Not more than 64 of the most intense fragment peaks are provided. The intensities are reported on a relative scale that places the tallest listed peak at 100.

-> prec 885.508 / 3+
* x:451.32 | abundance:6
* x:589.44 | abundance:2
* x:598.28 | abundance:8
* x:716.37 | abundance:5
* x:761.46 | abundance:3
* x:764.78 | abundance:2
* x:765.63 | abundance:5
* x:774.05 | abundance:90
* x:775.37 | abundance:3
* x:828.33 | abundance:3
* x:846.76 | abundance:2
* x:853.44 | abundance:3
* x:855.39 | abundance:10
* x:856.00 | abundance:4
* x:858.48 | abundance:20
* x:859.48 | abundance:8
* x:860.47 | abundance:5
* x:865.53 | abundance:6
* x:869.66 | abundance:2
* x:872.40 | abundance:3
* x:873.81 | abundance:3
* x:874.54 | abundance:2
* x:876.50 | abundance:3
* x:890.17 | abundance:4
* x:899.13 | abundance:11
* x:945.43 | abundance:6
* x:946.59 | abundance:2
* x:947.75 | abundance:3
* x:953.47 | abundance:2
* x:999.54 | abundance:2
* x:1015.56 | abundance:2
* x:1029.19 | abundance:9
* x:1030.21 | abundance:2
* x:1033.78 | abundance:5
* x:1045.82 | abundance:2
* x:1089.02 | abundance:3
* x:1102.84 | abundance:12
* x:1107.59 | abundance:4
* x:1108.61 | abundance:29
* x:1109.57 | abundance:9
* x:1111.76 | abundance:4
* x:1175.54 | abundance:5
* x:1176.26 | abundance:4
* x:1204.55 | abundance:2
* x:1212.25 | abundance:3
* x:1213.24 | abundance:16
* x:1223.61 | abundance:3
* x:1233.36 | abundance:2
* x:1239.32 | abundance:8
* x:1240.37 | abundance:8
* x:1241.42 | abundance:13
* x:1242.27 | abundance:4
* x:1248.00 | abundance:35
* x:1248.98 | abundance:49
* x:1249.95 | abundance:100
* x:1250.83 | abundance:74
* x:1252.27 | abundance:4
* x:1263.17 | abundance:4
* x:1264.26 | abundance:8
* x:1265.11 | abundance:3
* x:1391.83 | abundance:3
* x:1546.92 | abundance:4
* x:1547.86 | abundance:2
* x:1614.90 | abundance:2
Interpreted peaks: 451.32 = y1+; 589.44 = b2+; 598.28 = y2+; 716.37 = b7++; 761.46 = y3+; 774.05 = b8++; 855.39 = b9++; 858.48 = y4+; 859.48 = y4+ M+1; 899.13 = b10++; 945.43 = y5+; 946.59 = y5+ M+1; 947.75 = b11++; 999.54 = b6+; 1029.19 = b12++; 1033.78 = y12++; 1102.84 = b13++ or y13-H2O++; 1108.61 = y6+; 1109.57 = y6+ M+1; 1111.76 = y13++; 1223.61 = y7+; 1546.92 = b8+; 1547.86 = b8+ M+1
Rank 1: [TMTpro]-QRPAEIK[TMTpro]DYSPYFK[TMTpro]
Conf.: confident, 99%
Mods: a TMTpro tag on the N-terminus, a TMTpro tag on K7 and a TMTpro tag on K14
Elemental formula: C105[13C]21H195N23[15N]6O32
Cleavages seen: 10 of 13
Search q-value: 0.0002
Order not fixed by the main ion series: P3-I6

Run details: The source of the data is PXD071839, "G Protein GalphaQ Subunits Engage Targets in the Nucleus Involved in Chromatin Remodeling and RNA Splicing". Organism of origin: Homo sapiens. Conditions of this sample: strain: HEK293A; material: cells; extract: streptavidin pulldown of biotinylated proteins; multiplexed conditions: Galphaq(Q209L)-TurboID, Galphaq(wild type)-TurboID, TurboID-CaaX control. The proteins were cleaved with trypsin. Measured on Orbitrap Fusion (CID). MS2 resolution: low (0.5 m/z tolerance).